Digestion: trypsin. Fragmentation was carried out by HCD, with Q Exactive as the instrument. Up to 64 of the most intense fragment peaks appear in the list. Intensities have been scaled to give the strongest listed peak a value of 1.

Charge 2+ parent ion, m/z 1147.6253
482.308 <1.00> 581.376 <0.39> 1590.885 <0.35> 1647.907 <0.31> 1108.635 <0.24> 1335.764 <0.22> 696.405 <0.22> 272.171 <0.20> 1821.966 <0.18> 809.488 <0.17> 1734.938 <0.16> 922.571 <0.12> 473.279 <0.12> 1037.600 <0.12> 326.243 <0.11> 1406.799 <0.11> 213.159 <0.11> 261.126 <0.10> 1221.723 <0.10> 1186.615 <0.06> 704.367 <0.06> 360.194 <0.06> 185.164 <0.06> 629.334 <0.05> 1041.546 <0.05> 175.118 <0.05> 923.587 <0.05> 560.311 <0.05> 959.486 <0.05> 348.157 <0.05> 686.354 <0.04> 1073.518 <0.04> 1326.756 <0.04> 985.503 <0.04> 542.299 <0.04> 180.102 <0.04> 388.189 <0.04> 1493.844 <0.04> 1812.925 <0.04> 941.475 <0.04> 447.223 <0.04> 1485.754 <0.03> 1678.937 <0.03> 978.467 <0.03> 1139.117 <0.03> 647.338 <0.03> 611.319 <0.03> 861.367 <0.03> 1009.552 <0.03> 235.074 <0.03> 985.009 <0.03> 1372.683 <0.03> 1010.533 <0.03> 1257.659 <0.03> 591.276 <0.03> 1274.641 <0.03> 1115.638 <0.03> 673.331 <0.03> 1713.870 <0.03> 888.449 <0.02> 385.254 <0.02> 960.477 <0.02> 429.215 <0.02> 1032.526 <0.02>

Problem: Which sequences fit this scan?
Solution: IVLM(ox)SSGPSANIADIIDVPLPR (very strong)

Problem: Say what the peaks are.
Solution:
482.308  y4
581.376  y5
1590.885  y15
1647.907  y16
1108.635  y10
1335.764  y12
696.405  y6
272.171  y2
1821.966  y18
809.488  y7
1734.938  y17
922.571  y8
473.279  b4
1037.600  y9
326.243  b3
1406.799  y13
213.159  b2
261.126  internal LM(ox)
1221.723  y11
1186.615  b12
704.367  b7
360.194  internal VLM(ox)
185.164  a2
629.334  b6-H2O
1041.546  y20^2
175.118  y1
560.311  b5
959.486  b10
348.157  internal LM(ox)S
686.354  b7-H2O
985.503  y19^2 13C
542.299  b5-H2O
1493.844  y14
1812.925  b18
941.475  b10-H2O
1485.754  b15
1139.117  p-NH3^2
647.338  b6
1009.552  y20-CH4SO^2
235.074  internal M(ox)S
985.009  y19^2
1372.683  b14
1257.659  b13
1713.870  b17
888.449  b9
385.254  y3

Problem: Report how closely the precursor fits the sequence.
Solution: +0.4 ppm, based on a calculated m/z of 1147.6249.

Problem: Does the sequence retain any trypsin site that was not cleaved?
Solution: Count: 0.